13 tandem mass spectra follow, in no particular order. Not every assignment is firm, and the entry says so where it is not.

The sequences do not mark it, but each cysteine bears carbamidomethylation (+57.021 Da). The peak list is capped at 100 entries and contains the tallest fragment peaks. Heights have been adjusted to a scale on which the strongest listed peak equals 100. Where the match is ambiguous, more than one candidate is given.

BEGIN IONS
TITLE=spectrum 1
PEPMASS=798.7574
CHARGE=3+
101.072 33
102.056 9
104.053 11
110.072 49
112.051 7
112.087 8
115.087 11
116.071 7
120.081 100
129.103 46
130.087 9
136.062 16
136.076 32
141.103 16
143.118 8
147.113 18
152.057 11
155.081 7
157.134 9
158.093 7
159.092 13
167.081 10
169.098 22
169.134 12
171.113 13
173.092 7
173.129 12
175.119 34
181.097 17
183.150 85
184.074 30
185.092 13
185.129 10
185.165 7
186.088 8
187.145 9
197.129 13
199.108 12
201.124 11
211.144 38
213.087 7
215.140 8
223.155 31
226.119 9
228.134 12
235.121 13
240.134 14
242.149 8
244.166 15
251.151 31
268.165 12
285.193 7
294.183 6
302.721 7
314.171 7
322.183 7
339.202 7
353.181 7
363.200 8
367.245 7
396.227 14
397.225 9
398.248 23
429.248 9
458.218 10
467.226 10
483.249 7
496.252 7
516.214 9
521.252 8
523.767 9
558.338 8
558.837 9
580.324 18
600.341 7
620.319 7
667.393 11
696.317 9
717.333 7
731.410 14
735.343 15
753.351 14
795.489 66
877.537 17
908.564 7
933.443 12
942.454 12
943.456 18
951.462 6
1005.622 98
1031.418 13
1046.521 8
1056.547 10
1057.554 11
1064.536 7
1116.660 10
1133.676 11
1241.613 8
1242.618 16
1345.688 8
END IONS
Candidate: SLSHASST[Phospho]PTLVQPIPIRPGQK (weak) / SLSHAS[Phospho]STPTLVQPIPIRPGQK (very weak) / SLSHASS[Phospho]TPTLVQPIPIRPGQK (very weak) / SLSHASSTPT[Phospho]LVQPIPIRPGQK (very weak)
The doubt is over which residue is modified.
From protein: Myosin type-2 heavy chain 2 (myo2, Q7SF97)
Explained peaks for the first candidate: 1005.622: y9, 795.489: y7, 110.072: immonium H, 129.103: y1-H2O, 101.072: immonium Q, 398.248: y7^2, 147.113: y1, 735.343: b14-NH3^2, 753.351: b8-H3PO4, 1031.418: b10-H2O, 173.129: a2, 201.124: b2, 1133.676: y10, 1116.660: y10-NH3, 516.214: b10-H2O^2, 558.837: y10-NH3^2, 130.087: y1-NH3, 429.248: y4, 112.087: immonium R-NH3, 339.202: internal QPI, 1064.536: b11-H3PO4, 367.245: internal PIR, 496.252: b5, 908.564: y8, 951.462: b10-H3PO4

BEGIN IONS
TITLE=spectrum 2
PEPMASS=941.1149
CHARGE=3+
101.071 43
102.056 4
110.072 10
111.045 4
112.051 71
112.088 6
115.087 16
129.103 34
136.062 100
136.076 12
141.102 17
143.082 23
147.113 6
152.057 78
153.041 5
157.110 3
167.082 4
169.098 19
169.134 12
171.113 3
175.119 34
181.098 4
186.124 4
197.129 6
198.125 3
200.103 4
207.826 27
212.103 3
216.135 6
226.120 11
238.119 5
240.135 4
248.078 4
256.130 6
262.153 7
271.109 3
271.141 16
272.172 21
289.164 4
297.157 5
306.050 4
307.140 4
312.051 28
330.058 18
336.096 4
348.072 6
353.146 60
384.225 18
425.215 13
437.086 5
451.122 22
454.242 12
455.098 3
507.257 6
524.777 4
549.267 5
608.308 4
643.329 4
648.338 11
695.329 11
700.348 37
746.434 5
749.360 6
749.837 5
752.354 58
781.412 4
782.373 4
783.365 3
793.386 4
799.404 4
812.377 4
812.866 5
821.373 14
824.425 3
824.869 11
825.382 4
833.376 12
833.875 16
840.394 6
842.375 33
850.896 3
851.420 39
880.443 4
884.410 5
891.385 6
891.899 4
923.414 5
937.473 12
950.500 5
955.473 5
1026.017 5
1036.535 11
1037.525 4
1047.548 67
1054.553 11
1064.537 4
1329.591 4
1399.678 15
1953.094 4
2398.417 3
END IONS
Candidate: AAQPASKPVSNSSVPAS[Phospho]DPVVGSTGTSSR (strong)
Modified residues: phosphorylation on S17 | Explained intensity: 40% | From protein: Ams2/SPT21 N-terminal domain-containing protein (NCU01461, A3RNI3)
Explained peaks: 1047.548: y11, 752.354: y8, 101.071: immonium Q, 851.420: y9, 700.348: y15-H3PO4^2, 175.119: y1, 842.375: y17^2, 143.082: b2, 451.122: internal PAS[Phospho]D, 384.225: internal PASK, 833.875: y17-NH3^2, 115.087: a2, 271.141: b3, 1399.678: y15-H3PO4, 821.373: b17-H2O^2, 833.376: y17-H2O^2, 695.329: y7, 262.153: y2, 256.130: internal PAS, 112.088: immonium R-NH3, 507.257: y5, 238.119: internal PAS-H2O, 297.157: internal AQP, 950.500: y10, 793.386: y17-H3PO4^2, 781.412: b17-H3PO4^2, 608.308: y6, 1329.591: y13, 336.096: internal PAS[Phospho], 157.110: y1-H2O

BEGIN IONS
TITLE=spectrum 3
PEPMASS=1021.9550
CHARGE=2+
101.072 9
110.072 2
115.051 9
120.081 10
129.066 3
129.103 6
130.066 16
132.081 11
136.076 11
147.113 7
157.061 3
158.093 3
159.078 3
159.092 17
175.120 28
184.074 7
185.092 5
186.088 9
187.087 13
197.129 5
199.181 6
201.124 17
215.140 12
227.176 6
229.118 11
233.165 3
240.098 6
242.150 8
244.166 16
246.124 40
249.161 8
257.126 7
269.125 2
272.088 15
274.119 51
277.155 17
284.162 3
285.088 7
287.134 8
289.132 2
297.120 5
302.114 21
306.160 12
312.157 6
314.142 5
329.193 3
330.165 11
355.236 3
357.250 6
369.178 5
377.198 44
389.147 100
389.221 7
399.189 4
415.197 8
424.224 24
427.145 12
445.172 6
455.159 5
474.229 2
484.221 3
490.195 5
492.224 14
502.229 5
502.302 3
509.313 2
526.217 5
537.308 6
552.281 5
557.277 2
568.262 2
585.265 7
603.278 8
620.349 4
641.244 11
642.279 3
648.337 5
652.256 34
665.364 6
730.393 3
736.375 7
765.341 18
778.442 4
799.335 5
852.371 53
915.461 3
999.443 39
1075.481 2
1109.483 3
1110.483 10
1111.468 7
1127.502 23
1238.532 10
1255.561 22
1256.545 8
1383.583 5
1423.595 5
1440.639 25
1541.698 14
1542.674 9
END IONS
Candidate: SWDLTGQQQFSLCDAMR (very strong)
Modified residues: only the fixed ones | Explained intensity: 65% | From protein: Large ribosomal subunit protein uL1m (mrpl1, Q1K699)
Explained peaks: 389.147: b3, 852.371: y7, 274.119: b2, 377.198: y3, 246.124: a2, 999.443: y8, 652.256: y5, 175.120: y1, 1440.639: y12, 1127.502: y9, 1255.561: y10, 302.114: internal WD, 765.341: y6, 159.092: immonium W, 201.124: internal SL, 492.224: y4, 1541.698: y13, 306.160: y2, 215.140: internal LT, 229.118: internal DL, 330.165: internal DLT, 1110.483: y9-NH3, 1238.532: y10-NH3, 120.081: immonium F, 101.072: immonium Q, 186.088: internal GQ, 287.134: internal TGQ, 603.278: b5, 415.197: internal WDL, 257.126: internal QQ, 585.265: b5-H2O, 312.157: internal DLT-H2O, 502.229: b4, 197.129: internal LT-H2O, 158.093: y1-NH3, 1109.483: y9-H2O, 159.078: internal TG, 484.221: b4-H2O, 269.125: internal TGQ-H2O, 289.132: y2-NH3

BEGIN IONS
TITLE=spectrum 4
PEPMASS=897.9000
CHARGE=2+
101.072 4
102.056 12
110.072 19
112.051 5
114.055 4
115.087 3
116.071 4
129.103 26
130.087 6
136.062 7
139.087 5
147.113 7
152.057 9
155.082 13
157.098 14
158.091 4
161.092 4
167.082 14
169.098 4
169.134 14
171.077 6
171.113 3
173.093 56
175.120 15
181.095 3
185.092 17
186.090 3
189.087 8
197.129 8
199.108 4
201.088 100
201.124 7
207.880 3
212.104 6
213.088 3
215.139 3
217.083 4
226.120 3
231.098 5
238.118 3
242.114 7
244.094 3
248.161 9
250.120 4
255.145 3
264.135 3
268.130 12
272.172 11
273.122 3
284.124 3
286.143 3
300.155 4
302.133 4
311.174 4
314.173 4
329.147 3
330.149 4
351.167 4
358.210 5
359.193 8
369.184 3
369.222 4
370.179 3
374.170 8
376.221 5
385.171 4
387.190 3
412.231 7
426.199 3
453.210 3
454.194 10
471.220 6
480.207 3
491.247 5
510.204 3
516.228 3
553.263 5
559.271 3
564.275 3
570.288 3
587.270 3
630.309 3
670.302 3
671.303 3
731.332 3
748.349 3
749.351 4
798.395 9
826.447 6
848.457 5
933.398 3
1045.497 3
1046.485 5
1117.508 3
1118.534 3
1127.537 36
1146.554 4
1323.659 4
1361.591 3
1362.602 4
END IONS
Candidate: TSANPVPMTPASMPAS[Phospho]R (moderate) / TSANPVPMT[Phospho]PASMPASR (very weak)
The doubt is over which residue is modified.
From protein: C6 finger domain-containing protein (NCU01243, Q7S783)
Explained peaks for the first candidate: 1127.537: y11-H3PO4, 175.120: y1, 454.194: b5-NH3, 798.395: b8, 189.087: b2, 374.170: b4, 242.114: b3-H2O, 412.231: y4-H3PO4, 171.077: b2-H2O, 471.220: b5, 553.263: b6-NH3, 1323.659: y13-H3PO4, 158.091: y1-NH3, 161.092: a2, 570.288: b6, 453.210: b5-H2O, 564.275: y11-H3PO4^2, 510.204: y4, 630.309: y6-H3PO4

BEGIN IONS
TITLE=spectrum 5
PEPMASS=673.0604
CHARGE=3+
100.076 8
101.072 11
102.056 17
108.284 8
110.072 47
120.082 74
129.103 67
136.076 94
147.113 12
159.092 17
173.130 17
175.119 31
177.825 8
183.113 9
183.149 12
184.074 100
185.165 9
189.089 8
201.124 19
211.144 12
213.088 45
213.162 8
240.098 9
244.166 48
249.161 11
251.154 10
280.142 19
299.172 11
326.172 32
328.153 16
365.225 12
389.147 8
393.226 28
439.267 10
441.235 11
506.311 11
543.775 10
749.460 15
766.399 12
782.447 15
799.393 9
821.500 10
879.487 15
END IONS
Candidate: LPDLPTELIYLIAAHLPK (strong)
Modified residues: none | Explained intensity: 48% | From protein: Uncharacterized protein (NCU05856, Q7S552)
Explained peaks: 136.076: immonium Y, 129.103: y1-H2O, 244.166: y2, 110.072: immonium H, 326.172: b3, 393.226: internal IAAH, 280.142: internal AAH, 102.056: immonium E, 328.153: internal PTE, 749.460: y7, 879.487: b8, 211.144: b2, 183.149: a2, 147.113: y1, 766.399: b7, 441.235: internal LPTE

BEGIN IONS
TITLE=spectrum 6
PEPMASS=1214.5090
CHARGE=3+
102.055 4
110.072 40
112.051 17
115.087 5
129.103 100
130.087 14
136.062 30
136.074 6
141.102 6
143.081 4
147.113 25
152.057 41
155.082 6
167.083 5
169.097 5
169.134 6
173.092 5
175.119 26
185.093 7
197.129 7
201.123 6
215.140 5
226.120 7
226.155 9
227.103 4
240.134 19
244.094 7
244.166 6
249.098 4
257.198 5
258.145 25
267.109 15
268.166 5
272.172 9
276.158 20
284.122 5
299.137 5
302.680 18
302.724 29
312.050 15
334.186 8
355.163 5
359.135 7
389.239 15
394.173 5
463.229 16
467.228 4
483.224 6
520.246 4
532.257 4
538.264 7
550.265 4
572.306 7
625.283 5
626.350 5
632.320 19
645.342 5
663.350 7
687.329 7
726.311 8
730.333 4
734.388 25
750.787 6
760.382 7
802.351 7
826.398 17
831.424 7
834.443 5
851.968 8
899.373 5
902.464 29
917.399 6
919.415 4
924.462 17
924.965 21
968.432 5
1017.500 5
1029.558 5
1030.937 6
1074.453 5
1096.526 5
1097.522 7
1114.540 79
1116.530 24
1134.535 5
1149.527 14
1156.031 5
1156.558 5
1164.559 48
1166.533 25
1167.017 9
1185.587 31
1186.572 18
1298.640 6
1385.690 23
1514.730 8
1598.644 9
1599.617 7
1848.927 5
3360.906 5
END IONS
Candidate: AEKKDDDDS[Phospho]ES[Phospho]ADEVPVHESLAPDAAQNEIEK (very strong)
Modified residues: phosphorylation on S9 and phosphorylation on S11 | Explained intensity: 49% | From protein: Nucleolar protein 12 (nop-12, Q7S2L7)
Explained peaks: 129.103: y1-H2O, 1114.540: y10, 110.072: immonium H, 1185.587: y11, 902.464: y8, 147.113: y1, 258.145: y2-H2O, 1385.690: y13, 924.965: y17^2+i, 276.158: y2, 632.320: y5, 826.398: y15^2, 924.462: y17^2, 463.229: internal PVHE, 389.239: y3, 130.087: y1-NH3, 334.186: internal PVH, 1514.730: y14, 687.329: b6, 802.351: b7, 831.424: y7, 663.350: internal PVHESL, 572.306: b5, 1097.522: y10-NH3, 760.382: y6, 917.399: b8, 1298.640: y12, 483.224: internal PDAAQ, 899.373: b8-H2O, 284.122: internal APD, 1017.500: y9, 173.092: a2, 1096.526: y10-H2O, 355.163: internal APDA, 550.265: internal PVHES, 102.055: immonium E, 467.228: internal HESL

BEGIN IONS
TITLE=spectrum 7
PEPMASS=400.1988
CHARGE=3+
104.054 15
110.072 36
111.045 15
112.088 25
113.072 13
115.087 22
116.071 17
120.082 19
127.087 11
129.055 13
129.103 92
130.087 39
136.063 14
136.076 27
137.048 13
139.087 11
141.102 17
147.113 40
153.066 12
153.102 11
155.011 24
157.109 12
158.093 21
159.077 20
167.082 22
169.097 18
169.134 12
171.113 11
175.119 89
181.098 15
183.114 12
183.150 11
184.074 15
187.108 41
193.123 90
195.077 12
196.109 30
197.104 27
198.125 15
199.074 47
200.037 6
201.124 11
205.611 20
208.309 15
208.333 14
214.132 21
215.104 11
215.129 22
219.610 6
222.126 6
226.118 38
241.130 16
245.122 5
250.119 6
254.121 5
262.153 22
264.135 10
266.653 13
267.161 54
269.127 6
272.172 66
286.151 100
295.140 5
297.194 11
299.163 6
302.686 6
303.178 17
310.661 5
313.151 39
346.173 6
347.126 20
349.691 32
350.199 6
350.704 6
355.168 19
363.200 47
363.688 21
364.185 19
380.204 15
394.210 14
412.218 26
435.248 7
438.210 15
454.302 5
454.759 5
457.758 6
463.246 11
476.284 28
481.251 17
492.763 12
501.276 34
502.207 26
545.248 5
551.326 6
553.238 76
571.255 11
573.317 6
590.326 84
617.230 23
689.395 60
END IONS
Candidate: VDS[Phospho]KVNLTSR (very strong)
Modified residues: phosphorylation on S3 | Explained intensity: 23% | From protein: Uncharacterized protein (NCU04718, Q7S642)
Explained peaks: 175.119: y1, 590.326: y5, 689.395: y6, 363.200: y3, 187.108: a2, 501.276: y9-H3PO4^2, 476.284: y4, 412.218: b4-H3PO4, 112.088: immonium R-NH3, 262.153: y2, 158.093: y1-NH3, 157.109: y1-H2O, 215.104: b2, 346.173: y3-NH3, 245.122: y2-NH3

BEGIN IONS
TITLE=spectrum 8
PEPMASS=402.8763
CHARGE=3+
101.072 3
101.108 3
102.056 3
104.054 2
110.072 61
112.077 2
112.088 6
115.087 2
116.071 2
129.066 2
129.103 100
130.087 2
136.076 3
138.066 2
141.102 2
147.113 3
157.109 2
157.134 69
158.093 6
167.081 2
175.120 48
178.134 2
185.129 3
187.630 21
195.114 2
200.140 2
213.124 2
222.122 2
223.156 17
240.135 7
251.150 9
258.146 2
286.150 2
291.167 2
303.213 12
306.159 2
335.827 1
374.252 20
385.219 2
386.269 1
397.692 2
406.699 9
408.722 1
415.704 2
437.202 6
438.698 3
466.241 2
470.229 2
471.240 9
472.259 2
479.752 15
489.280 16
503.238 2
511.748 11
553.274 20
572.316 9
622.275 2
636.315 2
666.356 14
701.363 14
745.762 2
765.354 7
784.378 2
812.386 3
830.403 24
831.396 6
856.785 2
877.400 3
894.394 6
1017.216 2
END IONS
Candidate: AIKEEM[Oxidation]DAKR (very strong)
Modified residues: oxidation on M6 | Explained intensity: 49% | From protein: Ribosomal protein L19 (NCU05804, Q7S5N9)
Explained peaks: 157.134: a2, 175.120: y1, 830.403: y7-CH4SO, 187.630: y3^2, 374.252: y3, 489.280: y4, 479.752: y8-CH4SO^2, 701.363: y6-CH4SO, 303.213: y2, 511.748: y8^2, 572.316: y5-CH4SO, 765.354: y6, 158.093: y1-NH3, 894.394: y7, 112.088: immonium R-NH3, 102.056: immonium E, 185.129: b2, 101.108: immonium K, 438.698: y7-H2O^2, 213.124: b4-NH3^2, 636.315: y5, 472.259: y4-NH3, 503.238: y8-NH3^2, 104.054: immonium M, 157.109: y1-H2O

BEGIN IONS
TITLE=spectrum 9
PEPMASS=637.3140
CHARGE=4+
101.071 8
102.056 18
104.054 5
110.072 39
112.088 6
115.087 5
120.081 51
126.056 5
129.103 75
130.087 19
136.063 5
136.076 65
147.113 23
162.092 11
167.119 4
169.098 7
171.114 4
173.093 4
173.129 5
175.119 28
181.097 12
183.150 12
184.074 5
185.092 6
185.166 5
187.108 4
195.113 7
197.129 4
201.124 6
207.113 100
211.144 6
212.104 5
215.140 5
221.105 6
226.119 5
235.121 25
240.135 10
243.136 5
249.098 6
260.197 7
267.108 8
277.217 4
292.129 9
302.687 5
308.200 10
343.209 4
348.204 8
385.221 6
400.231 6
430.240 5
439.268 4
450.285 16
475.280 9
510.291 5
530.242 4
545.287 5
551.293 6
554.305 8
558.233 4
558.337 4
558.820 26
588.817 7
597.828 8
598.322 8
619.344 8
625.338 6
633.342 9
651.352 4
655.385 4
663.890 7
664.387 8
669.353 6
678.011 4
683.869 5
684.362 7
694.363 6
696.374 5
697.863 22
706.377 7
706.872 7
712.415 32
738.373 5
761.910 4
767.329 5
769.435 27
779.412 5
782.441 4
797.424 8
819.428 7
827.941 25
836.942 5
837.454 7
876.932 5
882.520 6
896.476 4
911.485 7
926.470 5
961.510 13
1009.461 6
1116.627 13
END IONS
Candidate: RQS[Phospho]RPQSTIASAEKETAMAYIK (weak) / RQSRPQS[Phospho]TIASAEKETAMAYIK (very weak) / RQSRPQST[Phospho]IASAEKETAMAYIK (very weak)
The doubt is over which residue is modified.
From protein: NTF2 and RRM domain-containing protein (NCU07574, Q7S118)
Explained peaks for the first candidate: 129.103: y1-H2O, 136.076: immonium Y, 147.113: y1, 697.863: b13-H3PO4^2, 130.087: y1-NH3, 102.056: immonium E, 633.342: b12-H3PO4^2, 797.424: y7, 101.071: immonium Q, 554.305: b10-H3PO4^2, 260.197: y2, 112.088: immonium R-NH3, 625.338: y5, 926.470: y8, 779.412: y7-H2O, 104.054: immonium M, 696.374: y6, 510.291: b4-H3PO4, 761.910: b14-H3PO4^2

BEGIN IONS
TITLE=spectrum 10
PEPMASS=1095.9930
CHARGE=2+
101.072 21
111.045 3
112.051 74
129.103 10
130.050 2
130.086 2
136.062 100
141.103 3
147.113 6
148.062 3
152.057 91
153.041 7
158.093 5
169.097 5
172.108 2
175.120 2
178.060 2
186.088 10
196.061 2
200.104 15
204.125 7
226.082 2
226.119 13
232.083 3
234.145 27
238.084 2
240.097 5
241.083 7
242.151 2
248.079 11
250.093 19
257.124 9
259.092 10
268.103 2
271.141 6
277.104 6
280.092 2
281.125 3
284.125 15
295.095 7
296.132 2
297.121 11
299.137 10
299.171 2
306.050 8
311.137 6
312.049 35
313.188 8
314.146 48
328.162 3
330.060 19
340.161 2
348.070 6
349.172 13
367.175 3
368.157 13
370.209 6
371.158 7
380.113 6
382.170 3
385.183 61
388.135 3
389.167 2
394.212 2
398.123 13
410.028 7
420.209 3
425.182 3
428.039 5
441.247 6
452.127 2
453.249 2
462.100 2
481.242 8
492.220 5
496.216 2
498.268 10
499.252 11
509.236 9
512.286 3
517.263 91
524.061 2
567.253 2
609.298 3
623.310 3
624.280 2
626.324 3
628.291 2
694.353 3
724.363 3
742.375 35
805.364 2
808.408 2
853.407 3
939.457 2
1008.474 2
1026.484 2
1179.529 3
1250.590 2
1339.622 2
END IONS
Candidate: NAQAIQQAAGNSS[Phospho]QPQPADSK (moderate) / NAQAIQQAAGNS[Phospho]SQPQPADSK (very weak)
The doubt is over which residue is modified.
From protein: non-specific serine/threonine protein kinase (ck-1a, V5IQ40)
Explained peaks for the first candidate: 517.263: y5, 385.183: b4, 314.146: b3, 742.375: y7, 234.145: y2, 101.072: immonium Q, 200.104: internal AAG, 284.125: internal PAD, 368.157: b4-NH3, 349.172: y3, 499.252: y5-H2O, 297.121: b3-NH3, 498.268: b5, 129.103: y1-H2O, 186.088: b2, 509.236: internal PQPAD, 481.242: b5-NH3, 313.188: internal QAI, 371.158: internal PADS, 370.209: internal IQQ, 441.247: internal QAIQ, 271.141: internal AQA, 147.113: y1, 158.093: a2, 328.162: internal QQA, 626.324: b6, 420.209: y4, 853.407: y8-NH3, 724.363: y7-H2O, 367.175: b4-H2O, 609.298: b6-NH3, 130.086: y1-NH3, 939.457: y9-H3PO4, 1026.484: y10-H3PO4, 394.212: internal PQPA, 296.132: b3-H2O, 628.291: y6-NH3, 1339.622: y14-H3PO4

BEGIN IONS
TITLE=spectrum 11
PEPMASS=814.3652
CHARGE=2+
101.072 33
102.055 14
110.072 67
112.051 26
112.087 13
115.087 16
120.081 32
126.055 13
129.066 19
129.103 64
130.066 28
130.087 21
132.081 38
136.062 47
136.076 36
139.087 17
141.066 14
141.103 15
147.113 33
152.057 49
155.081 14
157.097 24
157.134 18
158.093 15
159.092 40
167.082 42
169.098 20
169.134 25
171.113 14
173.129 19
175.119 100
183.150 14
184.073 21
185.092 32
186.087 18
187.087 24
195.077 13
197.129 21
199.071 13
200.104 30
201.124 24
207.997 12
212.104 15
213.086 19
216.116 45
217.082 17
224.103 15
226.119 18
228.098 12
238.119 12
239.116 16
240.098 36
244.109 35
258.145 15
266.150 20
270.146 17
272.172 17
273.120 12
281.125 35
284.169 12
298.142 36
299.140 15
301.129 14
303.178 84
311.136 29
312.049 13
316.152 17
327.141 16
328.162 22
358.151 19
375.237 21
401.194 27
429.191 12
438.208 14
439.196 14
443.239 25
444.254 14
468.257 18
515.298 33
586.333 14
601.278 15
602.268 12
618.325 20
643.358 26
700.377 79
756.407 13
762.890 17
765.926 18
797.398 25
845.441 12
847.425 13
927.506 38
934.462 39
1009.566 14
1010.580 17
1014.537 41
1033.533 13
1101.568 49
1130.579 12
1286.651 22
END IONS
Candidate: GWGGASSLNGGAAS[Phospho]SLR (strong) / GWGGASSLNGGAASS[Phospho]LR (very weak)
The doubt is over which residue is modified.
Modified residues: phosphorylation on S14 | Explained intensity: 29% | From protein: Pre-mRNA splicing factor (NCU02716, Q7SGD3)
Explained peaks for the first candidate: 175.119: y1, 700.377: y8-H3PO4, 1101.568: y12-H3PO4, 216.116: a2, 1014.537: y11-H3PO4, 159.092: immonium W, 927.506: y10-H3PO4, 244.109: b2, 515.298: y5-H3PO4, 200.104: internal GAA, 401.194: a5, 643.358: y7-H3PO4, 1286.651: y15-H3PO4, 375.237: y3, 358.151: b4, 186.087: internal GGA, 158.093: y1-NH3, 444.254: y4-H3PO4, 586.333: y6-H3PO4, 301.129: b3, 112.087: immonium R-NH3, 273.120: internal GGAS, 429.191: b5

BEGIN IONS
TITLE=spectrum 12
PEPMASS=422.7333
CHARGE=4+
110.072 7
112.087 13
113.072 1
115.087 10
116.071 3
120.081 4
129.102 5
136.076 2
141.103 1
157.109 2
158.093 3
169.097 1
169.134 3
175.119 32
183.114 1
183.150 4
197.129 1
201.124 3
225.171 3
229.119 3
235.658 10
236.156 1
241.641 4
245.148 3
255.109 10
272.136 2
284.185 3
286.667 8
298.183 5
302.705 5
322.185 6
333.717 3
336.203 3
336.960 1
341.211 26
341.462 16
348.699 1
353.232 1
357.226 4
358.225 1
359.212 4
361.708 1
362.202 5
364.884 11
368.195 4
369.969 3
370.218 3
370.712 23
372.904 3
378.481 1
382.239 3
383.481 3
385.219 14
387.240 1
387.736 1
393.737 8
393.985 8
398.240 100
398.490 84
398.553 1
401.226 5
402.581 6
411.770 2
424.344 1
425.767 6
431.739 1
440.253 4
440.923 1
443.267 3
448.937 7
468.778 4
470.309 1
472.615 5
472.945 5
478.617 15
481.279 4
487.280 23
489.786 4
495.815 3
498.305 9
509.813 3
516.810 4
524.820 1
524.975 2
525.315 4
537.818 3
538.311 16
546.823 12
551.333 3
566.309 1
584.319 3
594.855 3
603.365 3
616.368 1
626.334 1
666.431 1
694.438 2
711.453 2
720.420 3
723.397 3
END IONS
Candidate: LDRIPVRPAT[Phospho]ASRR (strong) / LDRIPVRPATAS[Phospho]RR (very weak)
The doubt is over which residue is modified.
Modified residues: phosphorylation on T10 | Explained intensity: 57% | From protein: Plasma membrane phosphatase required for sodium stress response (NCU08380, V5IR54)
Explained peaks for the first candidate: 398.240: prec-H3PO4^4, 398.490: prec-H3PO4^4+i, 175.119: y1, 487.280: y12^3, 370.712: y7-H3PO4^2, 385.219: b3, 112.087: immonium R-NH3, 546.823: y10-H3PO4^2, 498.305: b4, 286.667: y5-H3PO4^2, 322.185: y6-H3PO4^2, 425.767: b7^2, 298.183: b5^2, 401.226: y3-NH3, 357.226: a3, 481.279: b4-NH3, 368.195: b3-NH3, 169.134: internal PV-CO, 245.148: y4^2, 551.333: b10-H3PO4^2, 509.813: b9^2, 603.365: y11-H3PO4^2, 284.185: b7^3, 158.093: y1-NH3, 229.119: b2, 201.124: a2, 694.438: b6, 272.136: internal DR, 157.109: y1-H2O, 470.309: a4, 353.232: internal PVR, 141.103: internal PA-CO, 666.431: a6, 169.097: internal PA, 197.129: internal PV

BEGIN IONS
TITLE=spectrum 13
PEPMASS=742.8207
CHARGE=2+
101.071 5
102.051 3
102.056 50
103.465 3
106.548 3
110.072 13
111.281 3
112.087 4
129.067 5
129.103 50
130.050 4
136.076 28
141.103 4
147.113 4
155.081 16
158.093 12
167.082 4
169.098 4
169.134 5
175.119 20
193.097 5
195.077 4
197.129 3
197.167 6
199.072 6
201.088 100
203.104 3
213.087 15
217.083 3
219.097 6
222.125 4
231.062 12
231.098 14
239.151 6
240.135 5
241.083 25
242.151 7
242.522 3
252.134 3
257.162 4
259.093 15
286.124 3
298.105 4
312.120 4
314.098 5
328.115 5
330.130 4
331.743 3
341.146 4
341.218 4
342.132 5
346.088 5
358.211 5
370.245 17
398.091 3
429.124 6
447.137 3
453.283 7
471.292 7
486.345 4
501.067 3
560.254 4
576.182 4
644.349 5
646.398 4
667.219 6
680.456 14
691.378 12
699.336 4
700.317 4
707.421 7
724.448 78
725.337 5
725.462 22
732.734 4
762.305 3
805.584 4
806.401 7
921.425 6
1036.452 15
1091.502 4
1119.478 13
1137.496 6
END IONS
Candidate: KQLTGYDDDTEEA (very strong)
Modified residues: none | Explained intensity: 38% | From protein: NADH-ubiquinone oxidoreductase 9.5 kDa subunit (nuo9.5, P42117)
Explained peaks: 201.088: y2-H2O, 102.056: immonium E, 136.076: immonium Y, 370.245: b3, 1036.452: b9, 1119.478: b10-H2O, 691.378: b6, 471.292: b4, 806.401: b7, 453.283: b4-H2O, 921.425: b8, 219.097: y2, 239.151: b2-H2O, 1137.496: b10, 240.135: b2-NH3, 346.088: internal DDD, 101.071: immonium Q, 330.130: y3-H2O, 560.254: b10-H2O^2, 257.162: b2, 447.137: internal DDDT

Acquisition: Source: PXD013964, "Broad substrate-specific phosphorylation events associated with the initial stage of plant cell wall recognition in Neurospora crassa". Sample: Neurospora crassa. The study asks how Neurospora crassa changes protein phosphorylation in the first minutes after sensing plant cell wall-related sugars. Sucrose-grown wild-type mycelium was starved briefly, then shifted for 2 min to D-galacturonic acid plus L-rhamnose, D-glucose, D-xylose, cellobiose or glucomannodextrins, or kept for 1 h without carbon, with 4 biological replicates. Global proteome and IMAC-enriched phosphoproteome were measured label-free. The peptides come from proteins digested with trypsin. Measured on Q Exactive.